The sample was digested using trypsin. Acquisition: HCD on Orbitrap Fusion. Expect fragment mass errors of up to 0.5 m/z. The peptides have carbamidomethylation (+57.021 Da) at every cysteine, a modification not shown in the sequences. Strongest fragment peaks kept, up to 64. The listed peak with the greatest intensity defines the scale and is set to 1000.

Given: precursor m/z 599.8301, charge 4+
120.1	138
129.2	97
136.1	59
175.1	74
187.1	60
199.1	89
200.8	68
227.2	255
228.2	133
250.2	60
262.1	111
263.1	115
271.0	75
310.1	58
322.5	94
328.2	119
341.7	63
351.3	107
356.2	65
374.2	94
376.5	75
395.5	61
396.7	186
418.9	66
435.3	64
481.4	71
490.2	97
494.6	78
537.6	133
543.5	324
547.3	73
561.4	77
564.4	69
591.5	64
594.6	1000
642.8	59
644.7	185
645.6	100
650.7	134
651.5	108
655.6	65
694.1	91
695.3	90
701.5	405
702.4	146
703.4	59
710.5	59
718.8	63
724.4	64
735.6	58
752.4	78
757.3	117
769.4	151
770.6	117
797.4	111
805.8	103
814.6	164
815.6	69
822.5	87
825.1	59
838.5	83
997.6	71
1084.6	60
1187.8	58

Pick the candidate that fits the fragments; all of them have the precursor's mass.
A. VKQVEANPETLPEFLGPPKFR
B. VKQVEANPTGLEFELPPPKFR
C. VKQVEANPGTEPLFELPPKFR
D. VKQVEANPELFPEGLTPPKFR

Final answer: A, VKQVEANPETLPEFLGPPKFR.

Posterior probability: 0.99
Labelled peaks: y_1+ = 175.1; y_2+ = 322.5; y_4+ = 547.3; y_5+ = 644.7; y_6+ = 701.5; y_6++ = 351.3; y_7+ = 814.6; y_8++ = 481.4; y_10+ = 1187.8; y_10++ = 594.6; y_10+++ = 396.7; y_14+++ = 543.5; b_3+ = 356.2; b_6+ = 655.6; b_7+ = 769.4; y_13-H2O++ = 757.3; a_8+ = 838.5; a_3+ or b_6++ = 328.2; imm(F) = 120.1; y_5+ isotope = 645.6; y_6+ isotope = 702.4; y_7+ isotope = 815.6